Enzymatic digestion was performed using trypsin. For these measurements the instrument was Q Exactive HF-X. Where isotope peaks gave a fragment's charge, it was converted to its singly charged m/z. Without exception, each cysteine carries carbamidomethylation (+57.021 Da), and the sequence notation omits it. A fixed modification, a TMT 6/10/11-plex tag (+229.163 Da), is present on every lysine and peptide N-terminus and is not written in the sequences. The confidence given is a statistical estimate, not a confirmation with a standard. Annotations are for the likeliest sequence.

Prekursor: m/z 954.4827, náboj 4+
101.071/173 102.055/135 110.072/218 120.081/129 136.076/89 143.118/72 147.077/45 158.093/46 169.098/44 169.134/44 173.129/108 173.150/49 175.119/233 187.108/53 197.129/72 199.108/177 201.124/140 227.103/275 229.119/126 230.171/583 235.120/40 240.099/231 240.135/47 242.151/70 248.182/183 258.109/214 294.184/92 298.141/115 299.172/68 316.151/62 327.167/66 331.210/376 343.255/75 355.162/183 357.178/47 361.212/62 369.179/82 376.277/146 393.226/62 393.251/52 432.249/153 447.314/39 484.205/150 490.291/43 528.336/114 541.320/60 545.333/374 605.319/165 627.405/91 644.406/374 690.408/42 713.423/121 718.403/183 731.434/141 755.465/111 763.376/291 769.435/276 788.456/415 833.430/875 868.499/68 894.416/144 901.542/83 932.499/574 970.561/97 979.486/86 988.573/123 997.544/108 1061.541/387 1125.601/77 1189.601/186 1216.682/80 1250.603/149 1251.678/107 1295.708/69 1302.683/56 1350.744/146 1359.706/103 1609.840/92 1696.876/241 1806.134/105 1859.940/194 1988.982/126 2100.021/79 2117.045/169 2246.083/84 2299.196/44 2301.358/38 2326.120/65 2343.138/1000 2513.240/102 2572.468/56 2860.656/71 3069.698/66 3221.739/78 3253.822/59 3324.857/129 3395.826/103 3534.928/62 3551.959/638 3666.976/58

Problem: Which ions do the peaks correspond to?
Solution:
- 175.119: y1 +R
- 393.226: y3 +FA
- 763.376: y7
- 894.416: y8 +M
- 1251.678: y9 +K
- 1350.744: y10 +V
- 1609.840: y12 +CV
- 1696.876: y13 +S
- 1859.940: y14 +Y
- 1988.982: y15 +E
- 2117.045: y16 +Q
- 2246.083: y17 +E
- 2343.138: y18 +P
- 2513.240: y20 +GI
- 343.255: b1 +L
- 490.291: b2 +M(+15.99)
- 605.319: b3 +D
- 718.403: b4 +L
- 833.430: b5 +D
- 932.499: b6 +V
- 1061.541: b7 +E
- 1189.601: b8 +Q
- 1302.683: b9 +L
- 1359.706: b10 +G
- 158.093: y1-NH3
- 2100.021: y16-NH3
- 2326.120: y18-NH3
- 541.320: b3-CH4SO
- 769.435: b5-CH4SO
- 868.499: b6-CH4SO
- 997.544: b7-CH4SO
- 1125.601: b8-CH4SO
- 1295.708: b10-CH4SO
- 690.408: a4
- 299.172: internal QLG
- 355.162: internal PEQ
- 357.178: internal VEQ
- 484.205: internal PEQE
- 101.071: immonium Q
- 102.055: immonium E
- 120.081: immonium F
- 136.076: immonium Y
- 230.171: intact tag

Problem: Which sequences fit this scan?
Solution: LM(+15.99)DLDVEQLGIPEQEYSCVVKMPSGEFAR
Estimated confidence: 99%

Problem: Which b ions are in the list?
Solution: b1, b2, b3, b4, b5, b6, b7, b8, b9 and b10.